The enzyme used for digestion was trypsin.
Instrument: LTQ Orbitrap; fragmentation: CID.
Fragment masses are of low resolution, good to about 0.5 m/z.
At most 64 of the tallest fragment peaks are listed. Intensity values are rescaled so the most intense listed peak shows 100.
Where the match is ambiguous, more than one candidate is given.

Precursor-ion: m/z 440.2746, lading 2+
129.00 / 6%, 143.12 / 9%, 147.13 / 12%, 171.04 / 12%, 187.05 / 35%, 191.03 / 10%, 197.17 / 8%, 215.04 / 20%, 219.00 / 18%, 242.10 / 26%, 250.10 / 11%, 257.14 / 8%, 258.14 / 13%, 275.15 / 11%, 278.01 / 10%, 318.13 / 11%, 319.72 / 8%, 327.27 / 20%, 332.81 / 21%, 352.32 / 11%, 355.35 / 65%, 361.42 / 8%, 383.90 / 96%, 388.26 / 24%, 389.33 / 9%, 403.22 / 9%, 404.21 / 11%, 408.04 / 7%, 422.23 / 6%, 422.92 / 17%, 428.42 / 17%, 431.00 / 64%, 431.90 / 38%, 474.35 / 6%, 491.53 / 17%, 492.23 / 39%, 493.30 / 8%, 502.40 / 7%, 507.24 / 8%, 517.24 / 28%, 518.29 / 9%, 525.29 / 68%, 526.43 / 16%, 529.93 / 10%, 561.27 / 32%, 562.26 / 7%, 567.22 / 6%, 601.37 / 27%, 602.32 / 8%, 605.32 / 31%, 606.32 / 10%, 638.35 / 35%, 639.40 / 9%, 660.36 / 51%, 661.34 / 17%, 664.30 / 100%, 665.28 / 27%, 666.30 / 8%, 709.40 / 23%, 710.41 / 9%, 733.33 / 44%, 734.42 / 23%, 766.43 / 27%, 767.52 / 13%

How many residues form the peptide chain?
A total of 8 residues.

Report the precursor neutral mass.
(m/z − 1.00728) × 2 = 878.535 Da.

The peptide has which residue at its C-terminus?
That is lysine (K).

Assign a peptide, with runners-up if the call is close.
LGAIHIQK
ID confidence: 99%
Other possibilities: none close

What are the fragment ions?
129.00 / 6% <y1-H2O>, 143.12 / 9% <a2>, 147.13 / 12% <y1>, 171.04 / 12% <b2>, 187.05 / 35% <none>, 191.03 / 10% <none>, 197.17 / 8% <none>, 215.04 / 20% <none>, 219.00 / 18% <none>, 242.10 / 26% <b3>, 250.10 / 11% <none>, 257.14 / 8% <y2-H2O>, 258.14 / 13% <y2-NH3>, 275.15 / 11% <y2>, 278.01 / 10% <none>, 318.13 / 11% <none>, 319.72 / 8% <y5++>, 327.27 / 20% <none>, 332.81 / 21% <none>, 352.32 / 11% <none>, 355.35 / 65% <y6++>, 361.42 / 8% <none>, 383.90 / 96% <y7++>, 388.26 / 24% <y3>, 389.33 / 9% <none>, 403.22 / 9% <none>, 404.21 / 11% <none>, 408.04 / 7% <none>, 422.23 / 6% <none>, 422.92 / 17% <none>, 428.42 / 17% <none>, 431.00 / 64% <precursor-H2O++>, 431.90 / 38% <none>, 474.35 / 6% <b5-H2O>, 491.53 / 17% <none>, 492.23 / 39% <b5>, 493.30 / 8% <b5 isotope>, 502.40 / 7% <none>, 507.24 / 8% <none>, 517.24 / 28% <none>, 518.29 / 9% <none>, 525.29 / 68% <y4>, 526.43 / 16% <y4 isotope>, 529.93 / 10% <none>, 561.27 / 32% <none>, 562.26 / 7% <none>, 567.22 / 6% <none>, 601.37 / 27% <none>, 602.32 / 8% <none>, 605.32 / 31% <b6>, 606.32 / 10% <b6 isotope>, 638.35 / 35% <y5>, 639.40 / 9% <y5 isotope>, 660.36 / 51% <none>, 661.34 / 17% <none>, 664.30 / 100% <none>, 665.28 / 27% <none>, 666.30 / 8% <none>, 709.40 / 23% <y6>, 710.41 / 9% <y6 isotope>, 733.33 / 44% <b7>, 734.42 / 23% <b7 isotope>, 766.43 / 27% <y7>, 767.52 / 13% <y7 isotope>

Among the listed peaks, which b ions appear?
b2, b3, b5, b6 and b7.

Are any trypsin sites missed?
None.

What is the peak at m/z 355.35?
The peak at m/z 355.35 belongs to y6++, i.e. the last 6 residues (AIHIQK), charge 2+.

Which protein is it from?
Leghemoglobin Lb120-1 (O80405, Pisum sativum), residues 89 to 96 (other genes whose proteins hold it: 7).